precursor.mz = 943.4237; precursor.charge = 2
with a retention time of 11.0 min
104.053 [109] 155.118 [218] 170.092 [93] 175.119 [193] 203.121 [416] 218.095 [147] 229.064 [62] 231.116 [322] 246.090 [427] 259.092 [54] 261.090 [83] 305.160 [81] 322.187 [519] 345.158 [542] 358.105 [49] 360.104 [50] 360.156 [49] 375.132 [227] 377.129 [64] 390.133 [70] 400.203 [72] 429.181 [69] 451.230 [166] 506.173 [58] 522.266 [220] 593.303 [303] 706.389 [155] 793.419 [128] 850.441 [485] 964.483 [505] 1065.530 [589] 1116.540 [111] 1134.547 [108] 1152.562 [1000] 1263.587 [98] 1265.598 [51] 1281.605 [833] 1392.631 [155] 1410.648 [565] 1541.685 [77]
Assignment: VMNMEESTNGSLAAEFR
Chance of being right: 99%
Runners-up: none
Modifications: none | Molecular formula: C77H124N22O29S2 | Calculated mass: 1884.8346 Da
Peaks accounted for:
104.053 [109](imm. M) 155.118 [218](unknown) 170.092 [93](unknown) 175.119 [193](y1) 203.121 [416](a2) 218.095 [147](int. MN-CO) 229.064 [62](unknown) 231.116 [322](b2) 246.090 [427](int. MN) 259.092 [54](int. EE) 261.090 [83](int. ME) 305.160 [81](y2-NH3) 322.187 [519](y2) 345.158 [542](b3) 358.105 [49](unknown) 360.104 [50](unknown) 360.156 [49](unknown) 375.132 [227](int. NME) 377.129 [64](int. MNM) 390.133 [70](int. MEE) 400.203 [72](unknown) 429.181 [69](unknown) 451.230 [166](y3) 506.173 [58](int. MNME) 522.266 [220](y4) 593.303 [303](y5) 706.389 [155](y6) 793.419 [128](y7) 850.441 [485](y8) 964.483 [505](y9) 1065.530 [589](y10) 1116.540 [111](unknown) 1134.547 [108](y11-H2O) 1152.562 [1000](y11) 1263.587 [98](y12-H2O) 1265.598 [51](unknown) 1281.605 [833](y12) 1392.631 [155](y13-H2O) 1410.648 [565](y13) 1541.685 [77](y14)

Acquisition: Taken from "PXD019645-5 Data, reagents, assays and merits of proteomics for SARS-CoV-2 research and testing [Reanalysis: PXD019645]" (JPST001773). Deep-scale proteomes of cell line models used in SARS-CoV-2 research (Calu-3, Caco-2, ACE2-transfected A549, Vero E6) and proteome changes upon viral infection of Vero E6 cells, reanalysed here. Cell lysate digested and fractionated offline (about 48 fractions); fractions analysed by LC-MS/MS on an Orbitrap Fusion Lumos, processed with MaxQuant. Cleaved with trypsin. Instrument: Orbitrap Fusion Lumos.